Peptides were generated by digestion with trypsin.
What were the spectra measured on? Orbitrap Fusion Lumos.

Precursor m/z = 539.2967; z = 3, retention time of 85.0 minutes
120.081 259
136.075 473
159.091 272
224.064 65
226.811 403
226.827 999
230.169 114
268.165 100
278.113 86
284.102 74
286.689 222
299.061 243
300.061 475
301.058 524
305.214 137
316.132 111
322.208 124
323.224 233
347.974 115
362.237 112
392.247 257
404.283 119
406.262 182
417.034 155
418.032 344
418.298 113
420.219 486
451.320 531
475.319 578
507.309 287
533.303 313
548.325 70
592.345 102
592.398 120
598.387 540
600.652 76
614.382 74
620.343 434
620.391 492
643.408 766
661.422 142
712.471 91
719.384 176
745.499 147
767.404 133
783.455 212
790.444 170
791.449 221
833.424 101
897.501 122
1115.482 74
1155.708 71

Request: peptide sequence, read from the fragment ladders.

The uncharged mass of the precursor at m/z 539.2967 (3+) is 1614.868 Da.

The y-ion series, read from the C-terminus, with a start of 19.018 (water plus a proton):
y 420.219: +401.201 = unidentified residues
y 533.303: +113.084 = L/I
y 719.384: +186.081 = W
y 833.424: +114.040 = N
From the final y ion to the full peptide (MH+): 782.45 = unidentified residues

Here is the b series, read from the N-terminus and starting from a proton (1.007):
b1 406.262: +405.255 = T with the terminal +304.21
b2 507.309: +101.047 = T
b3 620.391: +113.082 = L/I
b4 783.455: +163.064 = Y
b5 897.501: +114.046 = N

The steps fix (+304.21)-TTLYNWL{401.201}, where a mass stands for residues that they leave open. Leu and Ile weigh the same, so both are written L.

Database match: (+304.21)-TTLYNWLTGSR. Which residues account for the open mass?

The gap of 401.201 is TGSR, calculated 401.202.
Calculated mass 1614.869 Da; observed 1614.868 Da.

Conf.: 0.99
Peak labels: 136.075 -> Y immonium, 159.091 -> W immonium, 305.214 -> tag ion, 406.262 -> b1, 420.219 -> y4, 507.309 -> b2, 533.303 -> y5, 592.398 -> a3, 620.391 -> b3, 719.384 -> y6, 783.455 -> b4, 833.424 -> y7, 897.501 -> b5